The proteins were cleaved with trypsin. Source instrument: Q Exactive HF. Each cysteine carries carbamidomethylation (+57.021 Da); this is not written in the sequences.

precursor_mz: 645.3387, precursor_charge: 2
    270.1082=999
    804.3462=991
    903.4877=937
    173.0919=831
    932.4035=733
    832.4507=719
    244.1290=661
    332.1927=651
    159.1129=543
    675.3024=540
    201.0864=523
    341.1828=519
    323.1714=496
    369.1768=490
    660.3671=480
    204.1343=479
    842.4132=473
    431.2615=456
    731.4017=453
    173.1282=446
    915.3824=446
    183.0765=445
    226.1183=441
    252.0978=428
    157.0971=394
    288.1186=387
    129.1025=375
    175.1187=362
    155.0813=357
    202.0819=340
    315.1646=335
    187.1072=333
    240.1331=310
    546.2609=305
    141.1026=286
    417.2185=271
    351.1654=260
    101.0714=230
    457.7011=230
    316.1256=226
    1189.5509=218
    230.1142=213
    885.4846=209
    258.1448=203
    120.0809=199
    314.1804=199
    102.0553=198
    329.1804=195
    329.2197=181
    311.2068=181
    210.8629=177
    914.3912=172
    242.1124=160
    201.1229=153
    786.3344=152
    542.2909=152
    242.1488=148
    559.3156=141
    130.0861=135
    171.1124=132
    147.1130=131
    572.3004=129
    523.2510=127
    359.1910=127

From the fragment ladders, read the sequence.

Taking the precursor at m/z 645.3387 with its charge of 2+, we get a neutral mass of 1288.663 Da.

From the C-terminus, the y series, with water plus one proton (19.018) as its origin:
y1 147.1130: +128.0952 = K
y2 204.1343: +57.0213 = G
y3 332.1927: +128.0584 = Q
y4 431.2615: +99.0688 = V
y5 559.3156: +128.0541 = Q
y6 660.3671: +101.0515 = T
y7 731.4017: +71.0346 = A
y8 832.4507: +101.0490 = T
y9 903.4877: +71.0370 = A
Last y ion to MH+: 386.18 = residues not identified by this step

The b series goes from the N-terminus, and its starting value is a proton (1.007):
b2 201.0864: +200.0791 = possibly A + E
b3 288.1186: +87.0322 = S

The complement of y 903.4877 lies 99.07 from b 288.1186: V

Together the steps give [200.0791 Da]SVATATQVQGK, with each open stretch written as its mass.

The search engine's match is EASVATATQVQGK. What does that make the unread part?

Gap 200.0791 -> EA (200.080)
Peptide mass: 1288.662 Da (calculated).

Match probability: 99%
Matched peaks: y1 147.11, y2 204.13, y3 332.19, y4 431.26, y5 559.32, y6 660.37, y7 731.40, y8 832.45, y9 903.49, b2 201.09, b3 288.12, y1-H2O 129.10, y1-NH3 130.09, y2-NH3 187.11, y3-H2O 314.18, y3-NH3 315.16, y5-NH3 542.29, y9-H2O 885.48, y12-NH3 2+ 572.30, b2-H2O 183.08, b3-H2O 270.11, b4-H2O 369.18, a1 102.06, a2 173.09, VA internal 171.11, ATA-H2O internal 226.12, TQ internal 230.11, ASV-H2O internal 240.13, ATA internal 244.13, ASV internal 258.14, TQV internal 329.18, SVAT internal 359.19, immonium Q 101.07